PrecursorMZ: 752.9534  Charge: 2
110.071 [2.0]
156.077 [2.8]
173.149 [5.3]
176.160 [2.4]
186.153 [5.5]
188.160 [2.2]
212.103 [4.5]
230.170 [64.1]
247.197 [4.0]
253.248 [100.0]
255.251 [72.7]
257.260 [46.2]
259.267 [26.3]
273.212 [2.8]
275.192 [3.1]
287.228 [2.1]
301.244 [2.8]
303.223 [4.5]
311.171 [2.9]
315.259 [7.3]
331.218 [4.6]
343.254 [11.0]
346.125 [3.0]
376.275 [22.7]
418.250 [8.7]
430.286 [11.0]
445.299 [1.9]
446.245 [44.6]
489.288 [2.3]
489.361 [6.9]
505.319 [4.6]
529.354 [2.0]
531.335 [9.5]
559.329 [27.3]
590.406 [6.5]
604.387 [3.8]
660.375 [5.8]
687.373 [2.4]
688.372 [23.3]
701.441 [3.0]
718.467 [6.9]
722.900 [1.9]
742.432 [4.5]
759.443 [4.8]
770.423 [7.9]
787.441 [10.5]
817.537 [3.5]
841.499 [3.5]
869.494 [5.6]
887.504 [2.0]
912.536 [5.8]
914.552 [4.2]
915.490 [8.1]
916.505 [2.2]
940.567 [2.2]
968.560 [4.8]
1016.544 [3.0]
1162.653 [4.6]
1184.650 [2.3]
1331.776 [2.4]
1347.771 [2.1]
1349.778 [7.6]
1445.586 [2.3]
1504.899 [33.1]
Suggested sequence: [TMT6plex]-LSEEVQTLK[TMT6plex] (firm)
Molecular formula: C61[13C]8H119N13[15N]2O21
Precursor error: +0.6 ppm
Share of listed intensity explained: 39%
Protein: Uncharacterized protein (KIW84_074098, A0A9D4VSV0)
Precursor neutral mass: 1503.892 Da
Stretches of unproven order: none
Assignments: 230.170 whole tag | 315.259 a1 | 343.254 b1 | 346.125 internal SEE | 376.275 y1 | 430.286 b2 | 489.361 y2 | 531.335 a3 | 559.329 b3 | 590.406 y3 | 660.375 a4 | 688.372 b4 | 701.441 y4-NH3 | 718.467 y4 | 759.443 a5 | 787.441 b5 | 817.537 y5 | 887.504 a6 | 915.490 b6 | 1016.544 b7 | 1162.653 y8 | 1504.899 p

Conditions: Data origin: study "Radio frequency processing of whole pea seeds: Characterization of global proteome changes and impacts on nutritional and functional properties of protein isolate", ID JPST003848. The sample was taken from Lathyrus oleraceus subsp. oleraceus. The sample: material: seed protein isolate. Protein digestion was performed with trypsin. Instrument: Q Exactive.